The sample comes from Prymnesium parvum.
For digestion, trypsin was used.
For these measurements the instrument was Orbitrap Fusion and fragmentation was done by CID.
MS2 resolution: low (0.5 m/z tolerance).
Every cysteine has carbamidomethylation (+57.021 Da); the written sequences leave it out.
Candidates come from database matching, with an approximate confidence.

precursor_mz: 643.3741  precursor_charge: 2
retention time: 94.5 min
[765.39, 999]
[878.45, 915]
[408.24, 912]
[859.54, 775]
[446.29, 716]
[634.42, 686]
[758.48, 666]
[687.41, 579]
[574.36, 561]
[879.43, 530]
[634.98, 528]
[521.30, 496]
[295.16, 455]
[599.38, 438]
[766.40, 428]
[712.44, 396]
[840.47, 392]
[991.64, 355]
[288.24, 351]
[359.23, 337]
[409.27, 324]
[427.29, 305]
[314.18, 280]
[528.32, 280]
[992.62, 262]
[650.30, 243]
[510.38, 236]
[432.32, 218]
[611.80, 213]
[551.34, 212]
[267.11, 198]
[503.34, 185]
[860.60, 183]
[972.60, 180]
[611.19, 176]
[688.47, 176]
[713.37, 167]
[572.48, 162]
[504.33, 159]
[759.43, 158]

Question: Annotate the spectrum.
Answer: 288.24 y2, 359.23 y3, 446.29 y4, 574.36 y5, 687.41 y6, 758.48 y7, 859.54 y8, 972.60 y9, 551.34 y10^2+, 314.18 b3, 427.29 b4, 528.32 b5, 599.38 b6, 712.44 b7, 840.47 b8, 510.38 b5-H2O, 634.42 parent-H2O^2+, 688.47 y6 iso1, 713.37 b7 iso1, 759.43 y7 iso1, 860.60 y8 iso1

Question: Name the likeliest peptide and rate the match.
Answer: LAELTALQSALR
Estimated probability: 99%
Lower-ranked matches: none found

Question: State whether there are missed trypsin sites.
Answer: Zero missed sites.

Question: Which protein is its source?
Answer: Uncharacterized protein (AB1Y20_011252, A0AB34IMC6), residues 303 to 314.

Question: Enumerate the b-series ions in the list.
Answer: b3, b4, b5, b6, b7 and b8.